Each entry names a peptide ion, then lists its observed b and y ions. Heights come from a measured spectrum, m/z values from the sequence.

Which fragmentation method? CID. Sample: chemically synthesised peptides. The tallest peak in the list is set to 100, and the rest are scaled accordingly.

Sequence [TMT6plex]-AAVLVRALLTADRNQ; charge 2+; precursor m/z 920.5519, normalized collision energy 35
301.207/4 [b1+]
372.244/7 [b2+]
417.220/26 [y3+]
455.805/1 [b7++]
471.313/15 [b3+]
512.347/1 [b8++]
532.247/2 [y4+]
568.889/3 [b9++]
579.323/1 [y10++]
584.397/12 [b4+]
603.284/3 [y5+]
619.413/3 [b10++]
628.857/5 [y11++]
654.932/2 [b11++]
683.465/10 [b5+]
685.399/6 [y12++]
704.332/7 [y6+]
712.445/32 [b12++]
734.933/4 [y13++]
770.452/3 [y14++]
790.496/74 [b13++]
817.416/11 [y7+]
839.566/21 [b6+]
847.517/100 [b14++]
910.604/3 [b7+]
930.500/3 [y8+]
1001.537/10 [y9+]
1023.688/6 [b8+]
1136.772/6 [b9+]
1237.819/4 [b10+]
1256.707/2 [y11+]
1308.856/5 [b11+]
1369.791/6 [y12+]
1423.883/57 [b12+]
1579.984/1 [b13+]

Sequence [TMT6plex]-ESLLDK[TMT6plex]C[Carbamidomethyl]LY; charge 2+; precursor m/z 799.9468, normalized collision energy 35
295.165/1 [y2+]
359.213/6 [b1+]
446.245/3 [b2+]
455.196/1 [y3+]
559.329/7 [b3+]
572.853/7 [b6++]
652.868/100 [b7++]
672.413/6 [b4+]
709.410/89 [b8++]
787.440/24 [b5+]
812.454/23 [y4+]
927.481/5 [y5+]
1040.565/5 [y6+]
1153.649/3 [y7+]
1240.681/7 [y8+]

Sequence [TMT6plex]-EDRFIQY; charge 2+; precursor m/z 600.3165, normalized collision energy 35
182.081/3 [y1+]
310.140/5 [y2+]
359.213/14 [b1+]
363.700/1 [y5++]
389.208/14 [b4++]
423.224/5 [y3+]
445.750/27 [b5++]
474.240/50 [b2+]
509.780/100 [b6++]
570.292/5 [y4+]
630.341/4 [b3+]
726.393/46 [y5+]
777.409/3 [b4+]
841.420/19 [y6+]
890.493/13 [b5+]
1018.552/4 [b6+]

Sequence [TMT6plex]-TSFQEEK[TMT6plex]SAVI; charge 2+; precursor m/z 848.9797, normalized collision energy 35
331.218/3 [b1+]
418.250/3 [b2+]
565.318/4 [b3+]
654.864/19 [b7++]
683.874/2 [y10++]
693.377/6 [b4+]
698.380/33 [b8++]
733.898/92 [b9++]
746.497/10 [y5+]
783.432/100 [b10++]
822.419/10 [b5+]
875.540/7 [y6+]
951.462/11 [b6+]
1004.583/6 [y7+]
1132.641/4 [y8+]
1279.710/3 [y9+]
1308.720/1 [b7+]
1366.742/7 [y10+]

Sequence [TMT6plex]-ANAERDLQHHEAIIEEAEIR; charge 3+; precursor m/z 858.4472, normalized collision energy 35
288.203/19 [y2+]
301.207/4 [b1+]
386.219/3 [b5++]
443.733/16 [b6++]
486.287/6 [b3+]
488.283/15 [y4+]
500.275/6 [b7++]
564.304/9 [b8++]
586.812/3 [y10++]
615.330/10 [b4+]
617.325/16 [y5+]
632.833/22 [b9++]
655.341/18 [y11++]
701.363/44 [b10++]
723.870/13 [y12++]
746.368/18 [y6+]
765.884/68 [b11++]
771.431/4 [b5+]
787.900/21 [y13++]
801.403/69 [b12++]
844.442/43 [y14++]
886.458/19 [b6+]
901.955/7 [y15++]
914.487/16 [b14++]
972.536/16 [y8+]
979.008/25 [b15++]
980.006/21 [y16++]
999.542/4 [b7+]
1043.573/79 [y9+]
1044.527/22 [y17++]
1079.048/18 [b17++]
1080.046/10 [y18++]
1127.601/15 [b8+]
1137.067/7 [y19++]
1143.569/100 [b18++]
1172.616/38 [y10+]
1200.111/22 [b19++]
1264.660/18 [b9+]
1309.675/16 [y11+]
1401.719/3 [b10+]
1446.734/6 [y12+]
1687.876/6 [y14+]

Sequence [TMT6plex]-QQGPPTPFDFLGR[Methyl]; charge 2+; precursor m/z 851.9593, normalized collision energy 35
246.156/1 [y2+]
358.229/42 [b1+]
359.240/7 [y3+]
384.706/2 [y6++]
433.232/2 [y7++]
486.287/51 [b2+]
506.309/100 [y4+]
543.309/59 [b3+]
580.809/8 [y10++]
609.319/4 [y11++]
621.336/7 [y5+]
640.362/10 [b4+]
673.349/3 [y12++]
737.414/7 [b5+]
768.404/3 [y6+]
838.462/47 [b6+]
865.457/35 [y7+]
966.504/5 [y8+]
1063.557/26 [y9+]
1082.583/8 [b8+]
1160.610/69 [y10+]
1197.610/93 [b9+]
1217.631/59 [y11+]
1344.679/9 [b10+]
1345.690/21 [y12+]
1457.763/12 [b11+]
1514.784/10 [b12+]

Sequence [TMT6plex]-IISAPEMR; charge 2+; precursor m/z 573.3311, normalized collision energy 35
175.119/5 [y1+]
306.159/85 [y2+]
343.254/20 [b1+]
456.338/14 [b2+]
532.255/5 [y4+]
543.370/12 [b3+]
603.292/4 [y5+]
614.407/29 [b4+]
690.324/16 [y6+]
711.460/2 [b5+]
803.408/37 [y7+]
840.503/100 [b6+]
971.543/10 [b7+]

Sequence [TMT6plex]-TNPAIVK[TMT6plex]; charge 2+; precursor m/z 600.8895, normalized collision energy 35
330.236/2 [y4++]
331.218/21 [b1+]
376.276/50 [y1+]
378.763/2 [y5++]
435.784/2 [y6++]
445.261/60 [b2+]
475.344/46 [y2+]
542.314/6 [b3+]
588.428/20 [y3+]
613.351/22 [b4+]
659.465/11 [y4+]
726.435/38 [b5+]
756.518/100 [y5+]
825.503/24 [b6+]
870.561/33 [y6+]

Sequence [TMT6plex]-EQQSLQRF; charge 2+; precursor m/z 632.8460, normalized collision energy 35
322.187/2 [y2+]
359.213/10 [b1+]
450.246/3 [y3+]
487.271/9 [b2+]
550.307/100 [b7++]
563.330/3 [y4+]
615.330/40 [b3+]
650.362/5 [y5+]
702.362/12 [b4+]
778.421/3 [y6+]
815.446/17 [b5+]
906.479/16 [y7+]
943.505/14 [b6+]

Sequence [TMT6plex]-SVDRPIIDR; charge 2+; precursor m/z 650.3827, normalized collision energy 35
317.202/2 [b1+]
344.203/1 [b4++]
385.238/4 [y6++]
403.230/1 [y3+]
416.271/2 [b2+]
442.751/1 [y7++]
505.813/2 [b7++]
531.298/80 [b3+]
563.327/99 [b8++]
613.367/15 [y5+]
687.399/8 [b4+]
769.468/15 [y6+]
897.536/3 [b6+]
983.563/1 [y8+]
1010.620/3 [b7+]
1125.646/100 [b8+]

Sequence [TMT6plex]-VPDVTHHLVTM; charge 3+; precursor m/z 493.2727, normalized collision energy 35
150.058/6 [y1+]
251.106/32 [y2+]
350.174/2 [y3+]
419.716/1 [y7++]
463.258/1 [y4+]
469.250/9 [y8++]
508.280/10 [b7++]
541.318/9 [b3+]
564.822/23 [b8++]
600.317/5 [y5+]
614.356/100 [b9++]
640.387/1 [b4+]
664.880/35 [b10++]
878.493/1 [b6+]

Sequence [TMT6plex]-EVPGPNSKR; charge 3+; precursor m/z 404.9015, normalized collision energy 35
175.119/32 [y1+]
252.648/2 [y4++]
301.174/64 [y5++]
303.214/7 [y2+]
359.213/19 [b1+]
378.212/100 [y7++]
390.246/65 [y3+]
427.746/6 [y8++]
458.281/73 [b2+]
504.289/20 [y4+]
519.793/14 [b8++]
555.334/4 [b3+]
601.342/27 [y5+]
612.355/45 [b4+]
658.363/18 [y6+]
755.416/2 [y7+]

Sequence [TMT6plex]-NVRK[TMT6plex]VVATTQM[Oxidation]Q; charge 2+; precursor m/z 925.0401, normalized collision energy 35
577.892/1 [b6++]
613.411/1 [b7++]
663.935/2 [b8++]
714.459/1 [b9++]
778.488/9 [b10++]
852.006/6 [b11++]
893.440/100 [y8+]
1055.709/1 [b5+]
1154.777/3 [b6+]
1225.814/2 [b7+]